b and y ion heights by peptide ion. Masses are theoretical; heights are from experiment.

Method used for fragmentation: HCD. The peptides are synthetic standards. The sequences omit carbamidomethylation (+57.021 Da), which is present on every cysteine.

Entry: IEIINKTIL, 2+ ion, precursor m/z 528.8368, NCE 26
132.102 39 y1
243.134 100 b2
245.186 15 y2
356.218 21 b3
356.224 21 b6++
406.747 6 b7++
407.773 6 y7++
463.289 7 b8++
469.302 7 b4
474.329 6 y4
588.372 26 y5
701.456 47 y6
711.440 5 b6
812.488 39 b7
814.540 77 y7
925.572 22 b8
943.582 20 y8

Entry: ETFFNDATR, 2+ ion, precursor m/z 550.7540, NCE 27
175.119 6 y1
231.098 16 b2
276.167 10 y2
288.640 1 y5++
347.204 19 y3
362.175 10 y6++
378.166 5 b3
435.709 23 y7++
462.231 34 y4
486.233 3 y8++
525.234 1 b4
576.274 100 y5
639.277 1 b5
723.342 77 y6
870.410 47 y7
971.458 2 y8

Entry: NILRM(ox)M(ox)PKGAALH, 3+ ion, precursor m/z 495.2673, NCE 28
156.077 100 y1
228.134 14 b2
269.161 3 y2
341.218 3 b3
347.206 4 y7++
396.199 2 b6++
468.257 24 y5
497.319 3 b4
508.773 1 b8++
537.283 2 b9++
572.292 2 y10++
572.802 4 b10++
596.352 1 y6
608.320 10 b11++
628.834 14 y11++
644.355 3 b5
664.862 31 b12++
685.376 2 y12++
693.404 2 y7
791.390 7 b6
1016.538 1 b8

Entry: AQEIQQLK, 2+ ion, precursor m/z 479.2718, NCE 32
147.113 13 y1
200.103 60 b2
260.197 12 y2
315.203 2 y5++
329.146 15 b3
388.255 13 y3
442.230 2 b4
516.314 22 y4
629.398 36 y5
758.441 100 y6

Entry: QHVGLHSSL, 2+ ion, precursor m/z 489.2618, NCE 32
110.071 100 imm(H)
132.102 24 y1
219.134 40 y2
266.125 36 b2
306.166 16 y3
336.682 18 b6++
365.193 18 b3
380.198 12 b7++
423.714 21 b8++
425.233 48 y8++
443.225 64 y4
535.299 13 b5
556.309 9 y5
613.330 77 y6
672.358 8 b6
712.399 72 y7
849.458 6 y8

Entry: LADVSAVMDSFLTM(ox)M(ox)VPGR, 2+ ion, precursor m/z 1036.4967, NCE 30
175.119 10 y1
185.128 10 b2
232.140 3 y2
300.155 57 b3
329.193 100 y3
399.224 8 b4
428.262 11 y4
486.256 8 b5
557.293 24 b6
575.297 7 y5
656.361 11 b7
722.332 9 y6
787.402 1 b8
823.380 20 y7
936.464 14 y8
989.461 1 b10
1083.533 7 y9
1136.529 1 b11
1170.565 14 y10
1285.592 16 y11
1416.632 23 y12
1515.700 8 y13
1586.738 3 y14
1673.770 5 y15

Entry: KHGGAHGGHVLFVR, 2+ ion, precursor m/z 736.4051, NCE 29
175.119 9 y1
266.161 12 b2
274.187 1 y2
323.183 2 b3
421.256 4 y3
451.241 5 b5
511.288 4 y9++
534.340 4 y4
575.317 4 y11++
588.300 6 b6
603.828 33 y12++
633.408 2 y5
645.322 2 b7
649.349 2 b13++
672.358 100 y13++
702.343 1 b8
770.467 2 y6
827.489 5 y7
839.402 1 b9
884.510 15 y8
938.470 2 b10
1021.569 13 y9
1051.554 2 b11
1092.606 3 y10
1149.628 6 y11
1198.623 2 b12
1206.649 29 y12
1297.691 3 b13

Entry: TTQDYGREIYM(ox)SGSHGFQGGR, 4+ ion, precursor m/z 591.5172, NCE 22
203.103 28 b2
289.162 1 y3
331.161 1 b3
379.502 1 y11+++
379.688 1 y7++
417.220 1 y4
433.856 3 y12+++
446.188 3 b4
451.715 1 y9++
476.212 2 b8++
495.231 4 y10++
532.754 2 b9++
566.599 1 y15+++
568.749 7 y11++
585.606 21 y16+++
621.310 2 y6
639.960 14 y17+++
650.280 10 y12++
678.302 35 y18+++
720.989 100 y19+++
754.671 13 y20+++
758.369 1 y7

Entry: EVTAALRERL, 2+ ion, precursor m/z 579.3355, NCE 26
229.118 28 b2
288.203 41 y2
417.246 10 y3
465.280 15 y8++
513.788 100 b9++
514.814 94 y9++
741.425 15 b7
870.468 28 b8

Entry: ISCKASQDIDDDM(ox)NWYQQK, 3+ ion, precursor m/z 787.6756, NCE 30
147.113 41 y1
201.123 39 b2
275.171 48 y2
403.230 31 y3
445.705 32 b8++
489.249 14 b4
560.286 29 b5
566.293 100 y4
647.318 18 b6
752.373 47 y5
775.377 16 b7
866.416 37 y6
890.404 73 b8
1003.488 21 b9
1013.451 14 y7
1118.515 13 b10
1128.478 13 y8
1233.542 8 b11
1243.505 15 y9
1348.568 9 b12
1358.532 27 y10

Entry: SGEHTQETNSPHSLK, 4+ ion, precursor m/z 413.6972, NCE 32
145.061 21 b2
147.113 30 y1
206.085 1 b4++
242.648 7 y4++
260.197 8 y2
291.174 29 y5++
320.638 1 b6++
334.690 14 y6++
347.229 47 y3
391.711 6 y7++
411.162 11 b4
460.229 7 y12+++
484.288 41 y4
492.704 3 b9++
503.243 3 y13+++
506.757 1 y9++
512.210 7 b5
522.250 10 y14+++
536.221 4 b10++
570.786 1 y10++
581.341 100 y5
621.310 2 y11++
640.269 9 b6
653.276 3 b12++
668.373 42 y6
689.839 3 y12++
769.311 5 b7
782.416 32 y7
870.359 1 b8
883.463 11 y8
984.402 4 b9
1012.506 6 y9

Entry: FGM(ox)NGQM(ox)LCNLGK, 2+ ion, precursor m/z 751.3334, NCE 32
147.113 22 y1
204.134 100 y2
205.097 23 b2
317.218 37 y3
352.133 34 b3
431.261 43 y4
466.175 9 b4
523.197 8 b5
575.771 3 y10++
591.292 63 y5
649.289 6 y11++
651.255 4 b6
677.799 3 y12++
704.376 49 y6
798.291 5 b7
851.411 36 y7
911.375 5 b8
979.470 10 y8
1036.491 37 y9
1071.406 2 b9
1150.534 29 y10
1185.449 2 b10
1298.533 3 b11

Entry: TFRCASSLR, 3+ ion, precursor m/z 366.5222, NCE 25
175.119 10 y1
188.121 1 y3++
203.116 3 b3++
231.637 1 y4++
249.123 2 b2
283.131 3 b4++
288.203 7 y2
318.650 2 b5++
347.171 1 y6++
362.166 1 b6++
375.235 25 y3
405.224 1 b3
405.682 1 b7++
425.222 61 y7++
462.267 31 y4
498.756 100 y8++
533.304 4 y5
565.255 3 b4
636.292 3 b5
693.335 3 y6
723.324 1 b6
810.356 1 b7